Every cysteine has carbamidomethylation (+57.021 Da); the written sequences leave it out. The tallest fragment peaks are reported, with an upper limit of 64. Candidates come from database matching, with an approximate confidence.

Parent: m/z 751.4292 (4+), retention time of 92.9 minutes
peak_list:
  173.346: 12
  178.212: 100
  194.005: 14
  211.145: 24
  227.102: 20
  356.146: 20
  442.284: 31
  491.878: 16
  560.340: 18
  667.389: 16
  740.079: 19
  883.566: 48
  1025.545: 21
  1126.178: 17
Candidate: VLVAQHDVYK(gg)GLLPEELTPLILATQK (0.60)
Fragment ions: PEE internal (356.15), y8²⁺ (442.28), y5 (560.34), y8 (883.57), b9 (1025.55)

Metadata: This one is from Homo sapiens. Experimental condition: strain: HEK293T; material: cells; genotype: mysterin RZ finger mutant (H4509A) overexpression; extract: K-ε-GG ubiquitin remnant peptide enrichment. Proteolysis was carried out with trypsin. Run on Orbitrap Fusion Lumos, fragmented with HCD.